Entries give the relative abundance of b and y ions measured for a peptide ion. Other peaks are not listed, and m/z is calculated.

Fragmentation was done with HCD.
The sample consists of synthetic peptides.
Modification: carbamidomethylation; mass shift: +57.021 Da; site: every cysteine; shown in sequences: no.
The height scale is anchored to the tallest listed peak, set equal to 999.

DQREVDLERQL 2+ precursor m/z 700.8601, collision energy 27
Peak: 416.262 / 30 y3
Peak: 571.283 / 50 b9++
Peak: 628.305 / 30 b5
Peak: 643.347 / 999 y10++
Peak: 658.388 / 130 y5
Peak: 743.332 / 120 b6
Peak: 773.415 / 10 y6
Peak: 872.484 / 20 y7
Peak: 985.458 / 20 b8
Peak: 1001.526 / 20 y8

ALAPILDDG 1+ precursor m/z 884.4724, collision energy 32
Peak: 185.128 / 190 b2
Peak: 191.066 / 140 y2
Peak: 256.166 / 170 b3
Peak: 306.093 / 70 y3
Peak: 353.218 / 260 b4
Peak: 419.177 / 300 y4
Peak: 466.302 / 210 b5
Peak: 532.261 / 40 y5
Peak: 579.386 / 40 b6
Peak: 629.314 / 999 y6
Peak: 700.351 / 170 y7

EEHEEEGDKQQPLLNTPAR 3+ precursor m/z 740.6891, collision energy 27
Peak: 175.119 / 30 y1
Peak: 259.092 / 10 b2
Peak: 343.209 / 80 y3
Peak: 396.151 / 140 b3
Peak: 441.264 / 180 y8++
Peak: 444.257 / 70 y4
Peak: 505.293 / 10 y9++
Peak: 525.194 / 90 b4
Peak: 542.215 / 20 b9++
Peak: 558.299 / 210 y5
Peak: 569.322 / 10 y10++
Peak: 606.244 / 90 b10++
Peak: 633.370 / 50 y11++
Peak: 654.237 / 70 b5
Peak: 670.273 / 190 b11++
Peak: 671.383 / 230 y6
Peak: 718.800 / 30 b12++
Peak: 719.394 / 60 y13++
Peak: 775.342 / 30 b13++
Peak: 783.279 / 70 b6
Peak: 783.915 / 60 y14++
Peak: 784.468 / 100 y7
Peak: 831.884 / 30 b14++
Peak: 840.301 / 10 b7
Peak: 848.437 / 120 y15++
Peak: 881.520 / 999 y8
Peak: 912.958 / 140 y16++
Peak: 939.429 / 10 b16++
Peak: 955.328 / 110 b8
Peak: 981.487 / 40 y17++
Peak: 1009.579 / 140 y9
Peak: 1083.422 / 60 b9
Peak: 1137.637 / 40 y10
Peak: 1211.481 / 20 b10
Peak: 1339.540 / 40 b11

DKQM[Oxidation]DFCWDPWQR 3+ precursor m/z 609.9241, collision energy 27
Peak: 175.119 / 60 y1
Peak: 244.129 / 40 b2
Peak: 245.132 / 20 y3++
Peak: 293.658 / 310 y4++
Peak: 303.178 / 60 y2
Peak: 317.629 / 30 b5++
Peak: 351.172 / 30 y5++
Peak: 372.188 / 20 b3
Peak: 391.163 / 40 b6++
Peak: 444.212 / 20 y6++
Peak: 471.178 / 40 b7++
Peak: 489.257 / 90 y3
Peak: 519.223 / 50 b4
Peak: 564.218 / 20 b8++
Peak: 586.310 / 999 y4
Peak: 621.731 / 30 b9++
Peak: 634.250 / 120 b5
Peak: 701.337 / 250 y5
Peak: 763.297 / 20 b11++
Peak: 781.319 / 120 b6
Peak: 887.416 / 200 y6
Peak: 941.349 / 170 b7
Peak: 1047.447 / 50 y7
Peak: 1127.428 / 20 b8
Peak: 1242.455 / 70 b9

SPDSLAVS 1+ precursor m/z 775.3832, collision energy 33
Peak: 185.092 / 999 b2
Peak: 300.119 / 569 b3
Peak: 387.151 / 420 b4
Peak: 500.235 / 330 b5
Peak: 571.272 / 759 b6
Peak: 591.298 / 509 y6
Peak: 670.341 / 320 b7
Peak: 688.351 / 380 y7

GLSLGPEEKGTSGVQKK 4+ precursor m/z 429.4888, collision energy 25
Peak: 147.113 / 20 y1
Peak: 171.113 / 160 b2
Peak: 258.145 / 70 b3
Peak: 275.208 / 10 y2
Peak: 323.698 / 20 y6++
Peak: 354.536 / 20 y10+++
Peak: 402.732 / 10 y8++
Peak: 403.266 / 20 y3
Peak: 429.902 / 220 y12+++
Peak: 448.909 / 500 y13+++
Peak: 466.780 / 20 y9++
Peak: 486.603 / 110 y14+++
Peak: 515.614 / 150 y15+++
Peak: 531.301 / 40 y10++
Peak: 559.356 / 20 y5
Peak: 595.822 / 60 y11++
Peak: 644.349 / 180 y12++
Peak: 646.388 / 20 y6
Peak: 672.859 / 999 y13++
Peak: 729.402 / 20 y14++
Peak: 804.457 / 30 y8